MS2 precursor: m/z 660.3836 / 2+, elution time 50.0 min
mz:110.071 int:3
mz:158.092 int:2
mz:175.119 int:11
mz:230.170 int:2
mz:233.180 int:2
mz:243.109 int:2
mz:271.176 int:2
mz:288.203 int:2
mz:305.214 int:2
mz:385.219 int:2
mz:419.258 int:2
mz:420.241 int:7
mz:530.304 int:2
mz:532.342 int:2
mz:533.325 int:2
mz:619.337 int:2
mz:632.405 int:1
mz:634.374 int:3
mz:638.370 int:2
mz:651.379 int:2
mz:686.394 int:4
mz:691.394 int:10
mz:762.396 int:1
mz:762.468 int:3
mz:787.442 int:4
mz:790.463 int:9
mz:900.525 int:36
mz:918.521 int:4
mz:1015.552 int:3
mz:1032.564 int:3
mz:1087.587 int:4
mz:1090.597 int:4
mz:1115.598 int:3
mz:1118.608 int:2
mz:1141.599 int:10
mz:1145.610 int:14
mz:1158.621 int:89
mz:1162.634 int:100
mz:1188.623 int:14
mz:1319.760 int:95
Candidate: (+304.21)-DLTGVQNLR
Chance of being right: 99%
PTMs: a TMTpro tag on the N-terminus
Elemental formula: C50[13C]7H99N15[15N]2O18
Theoretical neutral mass: 1318.7530 Da
Precursor mass error: -0.2 ppm
Explained intensity: 44%
Backbone bonds with an ion: 8 of 8
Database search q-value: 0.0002
Neutral mass: 1318.753 Da
Residues the ladder does not order: none
Annotation: 175.12 [y1] | 288.20 [y2] | 530.30 [y4] | 686.39 [y6] | 787.44 [y7] | 900.53 [y8] | 420.24 [b1] | 533.33 [b2] | 634.37 [b3] | 691.39 [b4] | 790.46 [b5] | 918.52 [b6] | 1032.56 [b7] | 158.09 [y1-NH3] | 271.18 [y2-NH3] | 385.22 [y3-NH3] | 762.47 [a5] | 651.38 [prec-H2O(2+)] | 1319.76 [prec] | 305.21 [tag ion]

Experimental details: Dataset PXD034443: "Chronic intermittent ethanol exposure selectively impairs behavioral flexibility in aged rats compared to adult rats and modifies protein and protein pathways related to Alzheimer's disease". This one is from Rattus norvegicus. Conditions of this sample: material: hippocampus; time: aged (70 weeks old at start); tmt mix: ethanol gavage and water gavage rats; fraction: 1. Peptides were produced with trypsin as the protease. Analysis was carried out on Q Exactive HF.